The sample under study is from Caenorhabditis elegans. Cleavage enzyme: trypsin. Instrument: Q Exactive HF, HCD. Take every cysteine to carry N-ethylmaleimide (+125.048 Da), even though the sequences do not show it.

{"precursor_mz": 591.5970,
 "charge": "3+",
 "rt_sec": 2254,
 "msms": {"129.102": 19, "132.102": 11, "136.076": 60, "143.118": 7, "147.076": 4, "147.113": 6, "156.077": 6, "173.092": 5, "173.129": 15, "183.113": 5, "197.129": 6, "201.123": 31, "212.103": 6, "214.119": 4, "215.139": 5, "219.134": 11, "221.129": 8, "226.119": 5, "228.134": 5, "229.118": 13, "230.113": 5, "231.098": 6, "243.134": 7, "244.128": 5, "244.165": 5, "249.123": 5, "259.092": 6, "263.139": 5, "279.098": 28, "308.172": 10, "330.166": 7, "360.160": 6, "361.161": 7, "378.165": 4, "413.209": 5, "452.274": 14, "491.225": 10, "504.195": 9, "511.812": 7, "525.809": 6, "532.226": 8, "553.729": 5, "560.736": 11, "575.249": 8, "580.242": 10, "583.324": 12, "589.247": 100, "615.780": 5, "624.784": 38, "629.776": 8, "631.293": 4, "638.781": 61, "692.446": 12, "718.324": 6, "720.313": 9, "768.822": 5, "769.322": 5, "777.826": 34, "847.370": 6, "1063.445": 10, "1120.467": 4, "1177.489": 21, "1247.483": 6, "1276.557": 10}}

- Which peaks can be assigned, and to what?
  136.076 [Y immonium], 143.118 [a(2)+], 201.123 [y(2)-H2O+], 214.119 [int GGV], 219.134 [y(2)+], 229.118 [int DI], 263.139 [int VY], 279.098 [int YD], 308.172 [b(3)+], 378.165 [int VYD], 532.226 [b(10)++], 560.736 [b(11)++], 580.242 [b(12)-H2O++], 589.247 [b(12)++], 629.776 [b(13)-H2O++], 631.293 [b(6)+], 638.781 [b(13)++], 718.324 [b(7)+], 720.313 [b(14)++], 768.822 [b(15)-H2O++], 769.322 [b(15)-H2O++ isotope], 777.826 [b(15)++], 847.370 [b(8)+], 1063.445 [b(10)+], 1120.467 [b(11)+], 1177.489 [b(12)+], 1276.557 [b(13)+]

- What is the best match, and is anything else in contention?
  GIHGEHSESEGGVYDIS
Probability: 0.99

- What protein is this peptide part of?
  Probable arginine kinase F46H5.3 (F46H5.3, Q10454), residues 350 to 366; the same sequence is also encoded elsewhere (other genes: 1).

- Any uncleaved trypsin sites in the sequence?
  No missed sites.